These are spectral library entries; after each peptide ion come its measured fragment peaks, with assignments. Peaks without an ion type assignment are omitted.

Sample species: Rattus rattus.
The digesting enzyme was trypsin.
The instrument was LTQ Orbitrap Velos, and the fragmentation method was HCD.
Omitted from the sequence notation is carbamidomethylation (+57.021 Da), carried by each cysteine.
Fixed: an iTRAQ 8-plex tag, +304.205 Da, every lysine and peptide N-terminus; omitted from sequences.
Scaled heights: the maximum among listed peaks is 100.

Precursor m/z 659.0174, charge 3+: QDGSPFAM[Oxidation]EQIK
692.348, 100 [b4+]
451.315, 91 [y1+]
674.338, 85 [b4-H2O+]
548.294, 46 [b2+]
433.268, 46 [b1+]
936.469, 35 [b6+]
564.399, 33 [y2+]
664.353, 29 [a4+]
605.314, 24 [b3+]
1007.507, 19 [b7+]
908.476, 18 [a6+]
316.166, 17 [PFA internal]
305.210, 17 [whole tag]
101.071, 11 [imm(Q)]
405.145, 9 [M[Oxidation]EQ internal]
405.273, 6 [a1+]
979.513, 5 [a7+]
ID confidence: 0.99

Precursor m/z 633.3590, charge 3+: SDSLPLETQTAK
594.300, 100 [b3+]
707.385, 97 [b4+]
507.268, 68 [b2+]
576.290, 49 [b3-H2O+]
451.315, 48 [y1+]
183.149, 45 [LP-CO internal]
689.374, 42 [b4-H2O+]
679.390, 41 [a4+]
211.144, 34 [LP internal]
522.352, 33 [y2+]
623.400, 28 [y3+]
340.187, 21 [PLE internal]
230.113, 14 [TQ internal]
917.521, 13 [b6+]
392.241, 12 [b1+]
212.103, 12 [TQ-H2O internal]
566.306, 12 [a3+]
305.210, 9 [whole tag]
102.055, 9 [imm(E)]
101.071, 8 [imm(Q)]
489.258, 8 [b2-H2O+]
804.438, 8 [b5+]
734.433, 6 [y4-NH3+]
889.525, 6 [a6+]
1046.568, 5 [b7+]
243.134, 4 [LE internal]
852.505, 3 [y5+]
ID confidence: 0.99